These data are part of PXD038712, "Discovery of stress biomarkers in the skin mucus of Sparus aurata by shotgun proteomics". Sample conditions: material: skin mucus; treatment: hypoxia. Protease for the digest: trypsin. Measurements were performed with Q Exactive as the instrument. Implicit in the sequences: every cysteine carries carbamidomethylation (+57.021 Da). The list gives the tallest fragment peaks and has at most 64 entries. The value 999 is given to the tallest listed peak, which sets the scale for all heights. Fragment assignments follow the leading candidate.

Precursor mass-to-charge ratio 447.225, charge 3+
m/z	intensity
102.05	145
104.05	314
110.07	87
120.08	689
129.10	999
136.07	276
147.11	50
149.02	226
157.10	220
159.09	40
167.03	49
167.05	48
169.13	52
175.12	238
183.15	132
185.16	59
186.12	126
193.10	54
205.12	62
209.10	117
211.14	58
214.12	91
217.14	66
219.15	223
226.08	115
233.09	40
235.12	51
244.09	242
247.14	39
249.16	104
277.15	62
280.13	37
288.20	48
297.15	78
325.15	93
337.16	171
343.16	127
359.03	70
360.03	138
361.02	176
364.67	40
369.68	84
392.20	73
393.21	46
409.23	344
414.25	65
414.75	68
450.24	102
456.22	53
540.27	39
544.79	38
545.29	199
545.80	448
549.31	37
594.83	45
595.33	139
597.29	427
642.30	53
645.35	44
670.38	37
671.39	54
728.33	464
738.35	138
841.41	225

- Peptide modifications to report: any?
  None to report.

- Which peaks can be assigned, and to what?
  - 175.12: y1 +R
- 409.23: y3 +PH
- 205.12: y3^2
- 540.27: y4 +M
- 597.29: y5 +G
- 728.33: y6 +M
- 364.67: y6^2
- 841.41: y7 +I
- 157.10: b2 +GV
- 392.20: y3-17
- 129.10: a2
- 325.15: int(VEN-18)
- 343.16: int(VEN)
- 102.05: imm E
- 104.05: imm M
- 110.07: imm H

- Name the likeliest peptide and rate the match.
  1. GVENVIMGMPHR: 99%